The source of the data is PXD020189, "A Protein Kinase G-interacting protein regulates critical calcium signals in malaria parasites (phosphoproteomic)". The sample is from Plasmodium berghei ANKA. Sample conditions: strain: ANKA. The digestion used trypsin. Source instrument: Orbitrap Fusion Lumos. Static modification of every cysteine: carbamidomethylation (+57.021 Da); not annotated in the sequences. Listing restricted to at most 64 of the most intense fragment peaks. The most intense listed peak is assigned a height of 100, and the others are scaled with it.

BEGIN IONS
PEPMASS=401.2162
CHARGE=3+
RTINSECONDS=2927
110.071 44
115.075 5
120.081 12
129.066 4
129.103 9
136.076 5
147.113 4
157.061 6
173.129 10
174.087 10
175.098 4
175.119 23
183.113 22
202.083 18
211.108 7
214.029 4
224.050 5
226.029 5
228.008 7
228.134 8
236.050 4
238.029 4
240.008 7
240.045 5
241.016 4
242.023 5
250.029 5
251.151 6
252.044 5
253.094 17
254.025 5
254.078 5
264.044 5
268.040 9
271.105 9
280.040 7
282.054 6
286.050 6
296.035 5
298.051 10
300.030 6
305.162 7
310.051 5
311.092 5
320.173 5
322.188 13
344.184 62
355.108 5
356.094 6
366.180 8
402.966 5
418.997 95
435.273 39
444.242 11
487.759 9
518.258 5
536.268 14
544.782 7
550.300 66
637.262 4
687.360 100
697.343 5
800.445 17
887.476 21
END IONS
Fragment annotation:
175.119  y1 +R
322.188  y2 +F
435.273  y3 +I
550.300  y4 +D
687.360  y5 +H
344.184  y5++
800.445  y6 +I
887.476  y7 +S
444.242  y7++
487.759  y8++ +S
544.782  y9++ +N
228.134  b2 +LN
305.162  y2-NH3
536.268  y9-NH3++
211.108  b2-NH3
174.087  internal NS-CO
202.083  internal NS
251.151  internal IH
253.094  internal HD
366.180  internal IHD
110.071  immonium H
120.081  immonium F
Putative IDs:
1) LNSSIHDIFR, probability 0.99
Modified residues: none; Intensity explained: 60%; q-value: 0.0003; Source protein: ATP-dependent RNA helicase DDX60, putative (PBANKA_0418000, A0A509AKV6); Position in protein: 66-75; Measured neutral mass: 1200.627 Da